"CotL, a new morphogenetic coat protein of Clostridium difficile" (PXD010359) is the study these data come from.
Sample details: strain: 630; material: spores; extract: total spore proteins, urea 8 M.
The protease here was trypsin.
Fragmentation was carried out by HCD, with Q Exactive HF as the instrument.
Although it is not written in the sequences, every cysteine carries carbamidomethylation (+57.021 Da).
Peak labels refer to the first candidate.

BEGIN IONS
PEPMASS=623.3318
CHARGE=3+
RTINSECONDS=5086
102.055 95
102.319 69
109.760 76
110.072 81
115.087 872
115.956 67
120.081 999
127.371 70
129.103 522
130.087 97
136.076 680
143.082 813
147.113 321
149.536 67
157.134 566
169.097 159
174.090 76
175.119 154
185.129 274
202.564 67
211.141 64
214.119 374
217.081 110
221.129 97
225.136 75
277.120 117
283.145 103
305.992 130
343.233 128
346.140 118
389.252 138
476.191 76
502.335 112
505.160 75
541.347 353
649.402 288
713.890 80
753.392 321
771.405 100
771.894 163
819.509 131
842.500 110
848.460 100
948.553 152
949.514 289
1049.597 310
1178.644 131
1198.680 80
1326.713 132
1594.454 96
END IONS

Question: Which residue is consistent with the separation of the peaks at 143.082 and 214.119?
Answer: The two peaks differ by 71.037; this matches alanine (A), residue mass 71.037.

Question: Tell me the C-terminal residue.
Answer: Lysine, i.e. K.

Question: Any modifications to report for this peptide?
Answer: None.

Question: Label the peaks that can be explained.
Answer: y1 (147.11), y3 (389.25), y4 (502.34), y5 (649.40), y7 (819.51), y8 (948.55), y9 (1049.60), y10 (1178.64), y12^2 (713.89), y13^2 (771.41), b2 (143.08), b3 (214.12), y1-18 (129.10), y1-17 (130.09), a2 (115.09), AL-28 internal (157.13), AL internal (185.13), DT internal (217.08), FE internal (277.12), Imm-E (102.06), Imm-F (120.08)

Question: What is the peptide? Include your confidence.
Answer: AAALDTFETEGLFLNKK
Confidence in the match: almost certain, 99%

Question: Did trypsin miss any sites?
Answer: Yes, 1; the enzyme did not cut after K16.

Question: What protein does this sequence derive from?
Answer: D-2-hydroxyacid dehydrogenase (NAD(+)) (ldhA, Q5U922), residues 257 to 273 (other genes whose proteins hold it: 1).

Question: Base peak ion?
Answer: The ion Imm-F gives the peak at m/z 120.081; it corresponds to the immonium ion of phenylalanine.

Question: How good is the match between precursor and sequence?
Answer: Compared with the calculated m/z (623.3315), the error amounts to +0.4 ppm.